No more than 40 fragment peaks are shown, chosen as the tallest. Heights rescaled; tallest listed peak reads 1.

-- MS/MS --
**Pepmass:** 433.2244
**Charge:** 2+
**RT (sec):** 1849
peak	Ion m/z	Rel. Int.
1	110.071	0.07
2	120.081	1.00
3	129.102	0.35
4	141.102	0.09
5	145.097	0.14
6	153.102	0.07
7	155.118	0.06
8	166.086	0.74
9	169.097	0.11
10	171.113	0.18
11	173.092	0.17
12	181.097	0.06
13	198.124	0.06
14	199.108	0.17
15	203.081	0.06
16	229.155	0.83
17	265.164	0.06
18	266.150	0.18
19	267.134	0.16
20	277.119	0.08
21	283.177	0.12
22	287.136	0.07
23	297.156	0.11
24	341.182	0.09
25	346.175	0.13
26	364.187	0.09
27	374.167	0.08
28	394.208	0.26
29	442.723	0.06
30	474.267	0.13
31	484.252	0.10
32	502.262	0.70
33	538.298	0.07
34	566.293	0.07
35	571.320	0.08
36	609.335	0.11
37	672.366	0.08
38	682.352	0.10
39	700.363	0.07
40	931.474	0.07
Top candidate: KSTGGAPTF [probable, 90%]
Modified residues: none | Molecular formula: C38H60N10O13 | Mass error: +0.1 ppm | Matched intensity: 53% | Bonds covered: 3 of 8 | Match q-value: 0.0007 | Protein match: Profilin-1 (PFN1, P07737) | Position in protein: 91-99 | Stretches of unproven order: K1-A6
Ions assigned: 120.081 = imm. F, 166.086 = y1+, 502.262 = b6+, 199.108 = b2-NH3+, 267.134 = y2+, 346.175 = y3-H2O+, 474.267 = a6+, 169.097 = int(AP), 682.352 = b8-H2O+, 484.252 = b6-H2O+, 141.102 = int(AP-CO), 364.187 = y3+, 672.366 = a8+, 700.363 = b8+, 287.136 = int(TGGA), 198.124 = b2-H2O+

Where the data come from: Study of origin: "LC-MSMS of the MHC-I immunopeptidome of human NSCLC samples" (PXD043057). The biological material was derived from Homo sapiens. Experimental condition: material: lung tumor tissue; clinical group: non-small cell lung carcinoma; extract: MHC class I immunoprecipitation (W6/32), eluted peptides. Which protease was used? None; the peptides were measured undigested. MS used: orbitrap.